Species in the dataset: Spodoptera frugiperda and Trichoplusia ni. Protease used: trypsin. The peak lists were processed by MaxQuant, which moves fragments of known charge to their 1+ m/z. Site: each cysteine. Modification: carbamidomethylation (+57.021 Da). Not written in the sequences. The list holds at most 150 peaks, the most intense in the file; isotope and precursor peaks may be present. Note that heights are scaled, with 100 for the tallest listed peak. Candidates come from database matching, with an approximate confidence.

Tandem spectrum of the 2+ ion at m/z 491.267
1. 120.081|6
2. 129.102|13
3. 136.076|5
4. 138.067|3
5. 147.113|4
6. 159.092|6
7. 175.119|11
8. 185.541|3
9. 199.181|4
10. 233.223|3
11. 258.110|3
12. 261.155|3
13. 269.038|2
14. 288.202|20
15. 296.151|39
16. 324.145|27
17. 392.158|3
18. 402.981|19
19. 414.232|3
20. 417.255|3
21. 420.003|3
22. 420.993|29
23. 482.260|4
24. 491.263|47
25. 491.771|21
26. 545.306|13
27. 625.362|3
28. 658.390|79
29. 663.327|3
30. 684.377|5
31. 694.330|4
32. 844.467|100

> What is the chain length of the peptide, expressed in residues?
Residues: 7.

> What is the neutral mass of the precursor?
Neutral mass: 980.519 Da; formula: (m/z − 1.00728) × 2.

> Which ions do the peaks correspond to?
W immonium = 159.092, y1 = 175.119, internal-QE = 258.110, y2 = 288.202, a2 = 296.151, b2 = 324.145, p-H2O^2+ = 482.260, p^2+ = 491.263, y4 = 545.306, y5 = 658.390, b5 = 694.330, y6 = 844.467

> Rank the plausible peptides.
HWLQELR, probability 0.99

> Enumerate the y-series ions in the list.
y1, y2, y4, y5 and y6.

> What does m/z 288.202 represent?
For m/z 288.202, the assignment is y2: the last 2 residues (LR), charge 1+.

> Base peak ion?
The m/z 844.467 peak is y6, meaning the last 6 residues (WLQELR), charge 1+.